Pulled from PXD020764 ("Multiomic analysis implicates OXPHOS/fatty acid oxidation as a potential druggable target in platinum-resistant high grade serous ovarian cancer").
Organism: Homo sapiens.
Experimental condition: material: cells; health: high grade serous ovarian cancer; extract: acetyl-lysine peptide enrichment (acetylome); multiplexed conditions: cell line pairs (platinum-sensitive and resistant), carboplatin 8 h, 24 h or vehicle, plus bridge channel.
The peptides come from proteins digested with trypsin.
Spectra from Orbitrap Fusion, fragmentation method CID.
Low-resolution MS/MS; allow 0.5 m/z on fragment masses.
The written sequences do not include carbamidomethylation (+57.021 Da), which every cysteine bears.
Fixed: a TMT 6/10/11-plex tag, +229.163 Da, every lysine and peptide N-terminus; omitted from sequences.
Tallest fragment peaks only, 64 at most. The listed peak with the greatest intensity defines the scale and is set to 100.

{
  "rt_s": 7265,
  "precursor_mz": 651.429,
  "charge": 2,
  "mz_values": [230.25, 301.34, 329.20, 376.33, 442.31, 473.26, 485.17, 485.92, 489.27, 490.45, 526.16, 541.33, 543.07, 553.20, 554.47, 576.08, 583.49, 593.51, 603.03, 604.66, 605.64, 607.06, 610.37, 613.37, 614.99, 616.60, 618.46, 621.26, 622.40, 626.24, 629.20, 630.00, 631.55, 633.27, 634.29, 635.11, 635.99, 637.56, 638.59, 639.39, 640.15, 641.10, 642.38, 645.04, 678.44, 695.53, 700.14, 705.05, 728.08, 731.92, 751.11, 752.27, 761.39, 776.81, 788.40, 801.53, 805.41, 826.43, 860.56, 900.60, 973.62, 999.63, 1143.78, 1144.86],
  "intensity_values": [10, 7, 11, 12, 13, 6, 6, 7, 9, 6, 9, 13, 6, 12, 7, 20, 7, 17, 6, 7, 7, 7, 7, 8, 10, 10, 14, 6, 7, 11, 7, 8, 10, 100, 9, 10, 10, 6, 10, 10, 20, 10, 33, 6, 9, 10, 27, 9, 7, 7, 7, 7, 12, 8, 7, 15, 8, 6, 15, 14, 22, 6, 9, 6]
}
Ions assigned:
- y6, 761.39
- y7 +V, 860.56
- y8 +L, 973.62
- b1 +V, 329.20
- b2 +L, 442.31
- b3 +V, 541.33
- b5 +LF, 801.53
- b6 +V, 900.60
- b7 +V, 999.63
- a1, 301.34
- prec-H2O++, 642.38
First choice: VLVLFVVQR
Probability: 0.99
Modified residues: only the fixed ones; Cleavages seen: 6 of 8; Order taken from the database: L4-F5, Q8-R9